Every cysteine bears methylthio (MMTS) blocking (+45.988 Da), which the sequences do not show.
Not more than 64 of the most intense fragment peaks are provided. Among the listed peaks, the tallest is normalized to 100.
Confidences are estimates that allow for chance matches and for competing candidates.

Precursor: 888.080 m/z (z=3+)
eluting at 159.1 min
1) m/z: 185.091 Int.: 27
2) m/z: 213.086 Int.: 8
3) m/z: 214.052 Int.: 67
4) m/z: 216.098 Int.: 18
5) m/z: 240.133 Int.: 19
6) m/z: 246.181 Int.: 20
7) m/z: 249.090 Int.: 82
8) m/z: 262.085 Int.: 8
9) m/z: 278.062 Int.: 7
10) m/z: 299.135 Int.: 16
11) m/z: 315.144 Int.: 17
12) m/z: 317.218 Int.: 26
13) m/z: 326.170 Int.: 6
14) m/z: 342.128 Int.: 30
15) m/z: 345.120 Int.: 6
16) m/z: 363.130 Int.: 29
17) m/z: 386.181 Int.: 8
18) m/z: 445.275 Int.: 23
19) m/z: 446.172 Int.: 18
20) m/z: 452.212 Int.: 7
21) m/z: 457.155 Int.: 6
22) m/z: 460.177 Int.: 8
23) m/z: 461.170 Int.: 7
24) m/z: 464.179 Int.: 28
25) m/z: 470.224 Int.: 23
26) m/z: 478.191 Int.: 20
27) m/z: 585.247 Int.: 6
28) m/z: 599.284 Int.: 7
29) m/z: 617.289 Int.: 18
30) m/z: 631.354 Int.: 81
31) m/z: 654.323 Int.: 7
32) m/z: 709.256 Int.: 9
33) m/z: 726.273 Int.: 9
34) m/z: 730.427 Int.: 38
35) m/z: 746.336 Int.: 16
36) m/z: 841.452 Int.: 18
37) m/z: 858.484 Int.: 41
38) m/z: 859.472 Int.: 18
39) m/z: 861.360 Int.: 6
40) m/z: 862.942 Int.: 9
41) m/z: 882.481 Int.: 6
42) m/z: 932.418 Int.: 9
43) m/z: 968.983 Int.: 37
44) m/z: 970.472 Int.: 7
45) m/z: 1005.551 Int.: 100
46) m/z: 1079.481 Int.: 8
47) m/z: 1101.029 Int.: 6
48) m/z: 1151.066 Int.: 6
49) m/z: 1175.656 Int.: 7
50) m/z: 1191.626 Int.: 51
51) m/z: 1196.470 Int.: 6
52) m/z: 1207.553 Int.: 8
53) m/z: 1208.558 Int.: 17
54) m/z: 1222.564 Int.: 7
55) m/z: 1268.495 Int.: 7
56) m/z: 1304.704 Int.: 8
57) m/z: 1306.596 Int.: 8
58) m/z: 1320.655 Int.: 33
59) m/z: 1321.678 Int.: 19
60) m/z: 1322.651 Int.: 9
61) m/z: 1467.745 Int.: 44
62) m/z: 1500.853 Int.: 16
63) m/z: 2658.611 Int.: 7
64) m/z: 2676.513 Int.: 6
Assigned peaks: 246.18 (y2), 317.22 (y3), 445.28 (y4), 631.35 (y5), 730.43 (y6), 858.48 (y7), 1005.55 (y8), 1191.63 (y9), 1320.66 (y10), 1467.75 (y11), 862.94 (y13^2), 968.98 (y15^2), 249.09 (b2), 363.13 (b3), 464.18 (b4), 726.27 (b6), 841.45 (y7-NH3), 185.09 (b2-CH4SO), 299.14 (b3-CH4SO), 345.12 (b3-H2O), 446.17 (b4-H2O), 709.26 (b6-NH3), 213.09 (internal DP), 216.10 (internal NT), 262.09 (internal M(+15.99)N), 315.14 (internal WQ), 342.13 (internal PDE), 386.18 (internal WQA), 457.16 (internal DPDE), 470.22 (internal PDEK), 478.19 (internal NTFD), 617.29 (internal PDEKF), 746.34 (internal PDEKFE)
Peptide: TM(+15.99)NTFDPDEKFEWFQVWQAVK
Confidence: 99%
Modifications: oxidation on M2
Molecular formula: C124H172N28O36S
Calculated mass: 2661.2210 Da
Cleavages seen: 15 of 20
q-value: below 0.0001
From protein: High-affinity nicotinic acid transporter (TNA1, P53322)

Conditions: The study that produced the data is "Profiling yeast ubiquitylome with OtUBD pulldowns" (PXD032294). The analysed material came from Saccharomyces cerevisiae. Yeast grown in YPD to mid-log phase and lysed by cryogrinding with NEM. Lysate was native or urea-denatured, then pulled down with OtUBD or control resin and eluted with glycine pH 2.5. Proteins were MMTS-alkylated, trypsin-digested and analysed by LC-MS/MS on a Q Exactive. Experimental condition: material: whole cell lysate, affinity pulldown eluate; medium: YPD; time: mid-exponential phase. The peptides come from proteins digested with trypsin. Spectra from Q Exactive.